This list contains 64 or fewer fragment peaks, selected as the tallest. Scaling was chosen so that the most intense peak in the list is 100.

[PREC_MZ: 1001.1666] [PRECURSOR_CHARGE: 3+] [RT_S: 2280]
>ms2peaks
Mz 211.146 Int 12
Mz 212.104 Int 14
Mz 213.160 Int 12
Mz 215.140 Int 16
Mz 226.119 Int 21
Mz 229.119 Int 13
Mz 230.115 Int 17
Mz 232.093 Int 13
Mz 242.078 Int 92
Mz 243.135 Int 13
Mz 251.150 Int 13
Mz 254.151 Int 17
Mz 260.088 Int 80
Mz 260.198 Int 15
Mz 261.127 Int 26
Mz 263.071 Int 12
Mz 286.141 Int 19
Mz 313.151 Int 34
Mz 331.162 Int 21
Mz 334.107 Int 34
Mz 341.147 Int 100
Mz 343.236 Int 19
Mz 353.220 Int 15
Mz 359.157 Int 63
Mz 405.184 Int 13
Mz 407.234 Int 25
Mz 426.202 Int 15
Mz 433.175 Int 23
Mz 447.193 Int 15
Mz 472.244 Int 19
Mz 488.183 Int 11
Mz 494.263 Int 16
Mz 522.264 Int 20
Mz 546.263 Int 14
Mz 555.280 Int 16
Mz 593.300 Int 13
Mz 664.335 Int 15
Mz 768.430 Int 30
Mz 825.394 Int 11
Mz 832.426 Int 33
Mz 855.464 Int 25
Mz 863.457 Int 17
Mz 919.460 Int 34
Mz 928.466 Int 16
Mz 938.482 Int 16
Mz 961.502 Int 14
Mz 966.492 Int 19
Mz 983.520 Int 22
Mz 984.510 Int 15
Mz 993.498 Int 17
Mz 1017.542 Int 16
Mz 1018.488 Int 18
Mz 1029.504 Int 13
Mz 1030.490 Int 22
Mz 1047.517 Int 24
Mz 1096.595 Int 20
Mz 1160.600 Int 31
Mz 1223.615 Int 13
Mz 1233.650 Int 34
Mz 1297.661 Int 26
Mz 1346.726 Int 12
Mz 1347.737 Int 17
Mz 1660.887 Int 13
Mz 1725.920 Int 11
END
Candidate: DGSVIM(+15.99)GEVIEMSGGLLHIQSPAAADM(+15.99)IK
Certainty: possible, 50%
Other candidates: DGSVIMGEVIEM(+15.99)SGGLLHIQSPAAADM(+15.99)IK (possible, 45%)
Protein: DUF481 domain-containing protein (NITMOv2_0200, A0A0K2G6T4) | Protein positions: 34-62 | Organism: Nitrospira moscoviensis | Neutral mass: 3000.478 Da
What each peak is under the best match: {"213.160": "int(VI)", "215.140": "int(IE-CO)", "229.119": "int(EV)", "232.093": "a3", "242.078": "b3-H2O", "243.135": "int(IE)", "251.150": "int(LH)", "260.088": "b3", "260.198": "y2", "261.127": "int(IM(+15.99))", "263.071": "int(DM(+15.99))", "286.141": "int(GEV)", "313.151": "int(QSP)", "331.162": "a4", "334.107": "int(M(+15.99)GE)", "341.147": "b4-H2O", "343.236": "y3-CH4SO", "359.157": "b4", "407.234": "y3", "426.202": "int(PAAAD)", "433.175": "int(M(+15.99)GEV)", "447.193": "int(IM(+15.99)GE)", "472.244": "b5", "522.264": "y4", "555.280": "b6-CH4SO", "593.300": "y5", "664.335": "y6", "768.430": "y8-CH4SO", "832.426": "y8", "855.464": "y9-CH4SO", "919.460": "y9", "983.520": "y10-CH4SO", "1029.504": "y10-H2O", "1030.490": "y10-NH3", "1047.517": "y10", "1160.600": "y11", "1297.661": "y12"}

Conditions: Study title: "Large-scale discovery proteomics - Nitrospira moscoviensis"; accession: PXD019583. Species of origin: Nitrospira moscoviensis. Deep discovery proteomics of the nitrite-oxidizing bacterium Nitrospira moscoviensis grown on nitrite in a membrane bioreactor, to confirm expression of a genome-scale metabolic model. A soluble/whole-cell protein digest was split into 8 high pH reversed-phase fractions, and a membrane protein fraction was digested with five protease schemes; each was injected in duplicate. Sample details: strain: M-1; genome: NZ_CP011801.1; material: cells; medium: NOB mineral salts medium with nitrite; setting: membrane bioreactor, steady state; extract: membrane protein fraction (DDM solubilised). Proteins were digested with trypsin. Instrument: Q Exactive.